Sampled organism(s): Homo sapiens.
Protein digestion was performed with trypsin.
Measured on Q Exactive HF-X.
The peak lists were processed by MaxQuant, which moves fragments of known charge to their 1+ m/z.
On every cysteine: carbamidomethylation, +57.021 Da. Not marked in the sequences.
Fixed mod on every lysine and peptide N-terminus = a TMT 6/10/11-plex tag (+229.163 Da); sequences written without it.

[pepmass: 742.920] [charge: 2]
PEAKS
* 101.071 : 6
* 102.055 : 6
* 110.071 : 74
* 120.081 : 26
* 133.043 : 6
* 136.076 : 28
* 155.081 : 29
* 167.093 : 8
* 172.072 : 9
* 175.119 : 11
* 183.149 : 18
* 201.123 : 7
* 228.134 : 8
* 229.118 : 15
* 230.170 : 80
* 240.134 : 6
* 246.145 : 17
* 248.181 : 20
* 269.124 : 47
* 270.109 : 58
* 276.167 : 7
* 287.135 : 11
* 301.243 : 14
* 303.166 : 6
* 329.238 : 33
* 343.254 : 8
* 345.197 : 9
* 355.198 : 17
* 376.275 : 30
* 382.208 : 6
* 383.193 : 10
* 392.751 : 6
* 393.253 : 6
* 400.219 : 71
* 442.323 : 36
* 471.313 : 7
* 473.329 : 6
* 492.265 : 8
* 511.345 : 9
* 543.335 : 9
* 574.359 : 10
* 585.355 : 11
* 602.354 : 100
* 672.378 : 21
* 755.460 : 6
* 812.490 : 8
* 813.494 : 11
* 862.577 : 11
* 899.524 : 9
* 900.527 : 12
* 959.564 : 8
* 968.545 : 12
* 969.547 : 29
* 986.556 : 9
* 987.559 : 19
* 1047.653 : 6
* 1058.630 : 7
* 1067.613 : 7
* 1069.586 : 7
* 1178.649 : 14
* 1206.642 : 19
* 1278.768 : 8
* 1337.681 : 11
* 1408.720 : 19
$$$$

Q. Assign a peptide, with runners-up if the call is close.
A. {"VICPISSVPGNL": 0.99}

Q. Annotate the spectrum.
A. 246.145 y2, 303.166 y3, 400.219 y4, 329.238 b1, 442.323 b2, 602.354 b3, 812.490 b5, 899.524 b6, 986.556 b7, 228.134 y2-H2O, 229.118 y2-NH3, 382.208 y4-H2O, 383.193 y4-NH3, 968.545 b7-H2O, 1067.613 b8-H2O, 301.243 a1, 574.359 a3, 269.124 internal-PGN, 133.043 imm. C(cam), 230.170 tag ion

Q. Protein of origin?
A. Desmoglein-3 (DSG3, P32926), residues 965 to 976.

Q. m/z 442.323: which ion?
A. The ion b2 accounts for m/z 442.323: the first 2 residues (VI), charge 1+.

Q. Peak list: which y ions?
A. y2, y3 and y4.

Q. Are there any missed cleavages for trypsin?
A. It has none.